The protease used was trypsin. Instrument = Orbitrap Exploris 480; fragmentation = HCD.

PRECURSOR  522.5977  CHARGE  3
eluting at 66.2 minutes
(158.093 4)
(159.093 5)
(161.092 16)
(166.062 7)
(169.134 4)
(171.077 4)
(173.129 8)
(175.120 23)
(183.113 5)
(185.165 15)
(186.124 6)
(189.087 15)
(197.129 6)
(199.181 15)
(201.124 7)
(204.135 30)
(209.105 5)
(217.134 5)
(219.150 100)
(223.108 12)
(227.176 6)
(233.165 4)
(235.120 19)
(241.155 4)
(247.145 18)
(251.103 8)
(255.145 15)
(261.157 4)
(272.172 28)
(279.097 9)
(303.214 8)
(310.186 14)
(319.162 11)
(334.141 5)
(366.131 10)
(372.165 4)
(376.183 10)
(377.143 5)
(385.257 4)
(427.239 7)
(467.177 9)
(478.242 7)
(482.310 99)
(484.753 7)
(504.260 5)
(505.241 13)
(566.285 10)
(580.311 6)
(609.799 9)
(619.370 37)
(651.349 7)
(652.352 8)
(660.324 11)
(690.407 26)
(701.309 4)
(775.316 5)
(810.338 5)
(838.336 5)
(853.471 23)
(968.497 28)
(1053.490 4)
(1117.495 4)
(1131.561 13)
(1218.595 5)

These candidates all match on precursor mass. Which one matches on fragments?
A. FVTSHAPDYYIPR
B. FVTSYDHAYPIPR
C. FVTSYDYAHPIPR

Answer: C
Compare the matched b and y ions: 9 for A, 14 for B and 17 for C.

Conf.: 0.99
Annotation:
  158.093 y1-NH3
  161.092 int(TS-CO)
  171.077 int(TS-H2O)
  173.129 int(VT-CO)
  175.120 y1
  183.113 int(VT-H2O)
  189.087 int(TS)
  201.124 int(VT)
  209.105 int(AH)
  219.150 a2
  223.108 int(SY-CO)
  235.120 int(HP)
  247.145 b2
  251.103 int(SY)
  255.145 y2-NH3
  272.172 y2
  279.097 int(YD)
  310.186 y5++
  366.131 int(SYD)
  372.165 int(YAH)
  385.257 y3
  427.239 y7++
  467.177 int(TSYD)
  482.310 y4
  484.753 y8++
  566.285 y9++
  609.799 y10++
  619.370 y5
  660.324 y11++
  690.407 y6
  853.471 y7
  968.497 y8
  1131.561 y9
  1218.595 y10